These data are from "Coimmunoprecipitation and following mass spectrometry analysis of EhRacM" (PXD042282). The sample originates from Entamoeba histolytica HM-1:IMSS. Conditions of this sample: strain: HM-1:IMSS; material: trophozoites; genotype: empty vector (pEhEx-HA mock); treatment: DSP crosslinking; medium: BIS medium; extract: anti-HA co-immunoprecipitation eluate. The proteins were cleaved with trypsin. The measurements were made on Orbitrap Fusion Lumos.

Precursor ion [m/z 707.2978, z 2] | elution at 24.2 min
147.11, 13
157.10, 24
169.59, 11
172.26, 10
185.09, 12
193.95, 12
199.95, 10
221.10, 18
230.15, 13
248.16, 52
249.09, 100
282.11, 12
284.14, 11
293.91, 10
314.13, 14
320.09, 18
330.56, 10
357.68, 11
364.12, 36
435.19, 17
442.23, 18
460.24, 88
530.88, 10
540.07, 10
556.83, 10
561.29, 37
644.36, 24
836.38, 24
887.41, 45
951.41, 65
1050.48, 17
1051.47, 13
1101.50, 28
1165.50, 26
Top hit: M(ox)TDVDQM(ox)TPDTK
Conf.: 0.99
Modified residues: oxidation on M1 and oxidation on M7
Molecular formula: C55H92N14O25S2
Monoisotopic mass: 1412.5799 Da
Bond coverage: 8 of 11
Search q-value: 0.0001
Protein match: Protein SCAI (EHI_186790, C4LVP6)
Protein positions: 443-454
Precursor neutral mass: 1412.581 Da
Order not fixed by the main ion series: M1-T2, Q6-M7, P9-D10
Identified fragments: {"147.11": "y1", "185.09": "b2-CH4SO", "221.10": "a2", "230.15": "y2-H2O", "248.16": "y2", "249.09": "b2", "314.13": "int. TPD", "364.12": "b3", "442.23": "y4-H2O", "460.24": "y4", "561.29": "y5", "836.38": "y7", "887.41": "y8-CH4SO", "951.41": "y8", "1050.48": "y9", "1101.50": "y10-CH4SO", "1165.50": "y10"}